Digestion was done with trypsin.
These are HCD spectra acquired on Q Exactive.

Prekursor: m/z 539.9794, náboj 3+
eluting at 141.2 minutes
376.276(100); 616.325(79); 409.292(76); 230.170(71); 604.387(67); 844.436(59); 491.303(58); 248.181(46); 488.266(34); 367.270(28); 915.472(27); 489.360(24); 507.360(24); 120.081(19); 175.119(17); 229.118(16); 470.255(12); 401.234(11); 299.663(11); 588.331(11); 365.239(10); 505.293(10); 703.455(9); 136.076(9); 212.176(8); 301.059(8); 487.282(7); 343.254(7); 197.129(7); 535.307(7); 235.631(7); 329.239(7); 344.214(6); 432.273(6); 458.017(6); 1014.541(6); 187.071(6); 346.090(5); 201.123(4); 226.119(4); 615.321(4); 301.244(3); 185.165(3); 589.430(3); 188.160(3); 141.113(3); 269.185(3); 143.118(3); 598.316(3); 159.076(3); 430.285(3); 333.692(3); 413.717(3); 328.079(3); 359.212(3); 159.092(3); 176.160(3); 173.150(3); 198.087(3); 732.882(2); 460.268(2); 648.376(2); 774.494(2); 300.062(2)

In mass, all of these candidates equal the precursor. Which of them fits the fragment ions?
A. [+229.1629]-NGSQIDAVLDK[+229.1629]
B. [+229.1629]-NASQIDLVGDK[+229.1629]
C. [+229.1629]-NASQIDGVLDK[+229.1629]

Which one? A, [+229.1629]-NGSQIDAVLDK[+229.1629]. The counts of b and y ions that match are 12 for A, 3 for B and 7 for C.

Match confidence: 99%
Peak annotations: {"internal DA-CO": 159.076, "internal DA": 187.071, "internal ID-CO": 201.123, "internal ID": 229.118, "whole tag": 230.170, "b1": 344.214, "y1": 376.276, "b2": 401.234, "a3": 460.268, "b3-H2O": 470.255, "b3": 488.266, "y2": 491.303, "a4": 588.331, "b4-H2O": 598.316, "y3": 604.387, "b4": 616.325, "y4": 703.455, "y5": 774.494, "b6": 844.436, "b7": 915.472, "b8": 1014.541}